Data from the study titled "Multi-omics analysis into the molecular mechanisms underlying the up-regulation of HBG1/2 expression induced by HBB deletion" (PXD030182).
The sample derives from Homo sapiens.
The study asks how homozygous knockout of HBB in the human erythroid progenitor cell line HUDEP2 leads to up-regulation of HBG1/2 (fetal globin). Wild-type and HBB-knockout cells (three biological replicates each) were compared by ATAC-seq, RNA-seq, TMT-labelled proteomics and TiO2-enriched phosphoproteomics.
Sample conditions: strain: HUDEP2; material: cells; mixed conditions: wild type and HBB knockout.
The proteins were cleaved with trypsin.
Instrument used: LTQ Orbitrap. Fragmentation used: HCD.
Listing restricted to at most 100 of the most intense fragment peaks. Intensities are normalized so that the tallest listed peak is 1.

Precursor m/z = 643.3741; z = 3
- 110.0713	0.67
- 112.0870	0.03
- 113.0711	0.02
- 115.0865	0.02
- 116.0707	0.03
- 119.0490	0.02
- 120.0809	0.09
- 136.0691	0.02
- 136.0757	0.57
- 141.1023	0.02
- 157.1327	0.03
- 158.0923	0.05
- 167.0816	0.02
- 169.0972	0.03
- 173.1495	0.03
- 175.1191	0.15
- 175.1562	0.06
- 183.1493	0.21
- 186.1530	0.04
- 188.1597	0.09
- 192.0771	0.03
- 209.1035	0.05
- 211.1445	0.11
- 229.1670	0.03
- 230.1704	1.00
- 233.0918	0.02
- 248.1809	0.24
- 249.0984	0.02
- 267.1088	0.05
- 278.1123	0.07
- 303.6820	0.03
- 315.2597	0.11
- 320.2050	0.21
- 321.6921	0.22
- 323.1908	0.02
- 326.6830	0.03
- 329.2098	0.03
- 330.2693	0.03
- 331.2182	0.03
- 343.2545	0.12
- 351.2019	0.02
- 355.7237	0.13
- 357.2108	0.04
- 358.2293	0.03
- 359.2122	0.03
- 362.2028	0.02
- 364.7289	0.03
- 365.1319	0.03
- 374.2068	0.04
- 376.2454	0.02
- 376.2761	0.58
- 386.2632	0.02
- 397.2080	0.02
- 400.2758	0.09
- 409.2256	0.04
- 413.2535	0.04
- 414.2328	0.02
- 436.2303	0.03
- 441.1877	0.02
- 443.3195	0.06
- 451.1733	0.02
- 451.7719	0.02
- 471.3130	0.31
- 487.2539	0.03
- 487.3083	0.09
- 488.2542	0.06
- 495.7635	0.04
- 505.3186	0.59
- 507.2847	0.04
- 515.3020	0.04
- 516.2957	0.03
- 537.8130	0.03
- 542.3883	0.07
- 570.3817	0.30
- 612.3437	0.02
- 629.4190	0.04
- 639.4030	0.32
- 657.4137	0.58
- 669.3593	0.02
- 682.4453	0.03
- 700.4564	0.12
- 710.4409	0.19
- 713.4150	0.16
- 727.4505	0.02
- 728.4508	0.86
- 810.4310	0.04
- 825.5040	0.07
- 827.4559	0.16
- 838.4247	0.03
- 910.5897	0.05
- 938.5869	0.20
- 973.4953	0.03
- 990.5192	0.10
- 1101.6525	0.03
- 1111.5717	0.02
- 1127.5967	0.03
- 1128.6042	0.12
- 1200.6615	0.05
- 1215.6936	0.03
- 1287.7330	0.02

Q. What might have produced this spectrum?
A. (tmt)-IGAVSAPIYNAHEK(tmt)
Confidence in the match: high, 99%

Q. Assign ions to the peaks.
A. immonium H = 110.0713, immonium Y = 136.0757, AP-CO internal = 141.1023, AP internal = 169.0972, PI-CO internal = 183.1493, AH internal = 209.1035, PI internal = 211.1445, cleaved tag = 230.1704, HE-H2O internal = 249.0984, HE internal = 267.1088, YN internal = 278.1123, a1 = 315.2597, y3++ = 321.6921, b1 = 343.2545, y4++ = 357.2108, PIY internal = 374.2068, y1 = 376.2761, b2 = 400.2758, y5++ = 414.2328, a3 = 443.3195, b3 = 471.3130, y6-NH3++ = 487.2539, y2-H2O = 487.3083, PIYN internal = 488.2542, y6++ = 495.7635, y2 = 505.3186, a4 = 542.3883, b4 = 570.3817, a5 = 629.4190, b5-H2O = 639.4030, b5 = 657.4137, a6 = 700.4564, b6-H2O = 710.4409, y4 = 713.4150, b6 = 728.4508, y5-NH3 = 810.4310, b7 = 825.5040, y5 = 827.4559, a8 = 910.5897, b8 = 938.5869, y6-NH3 = 973.4953, y6 = 990.5192, b9 = 1101.6525, y8 = 1200.6615, b10 = 1215.6936

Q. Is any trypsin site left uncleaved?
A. Count: 0.

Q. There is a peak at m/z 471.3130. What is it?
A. mz=471.3130; ion=b3; description=the first 3 residues (IGA), charge 1+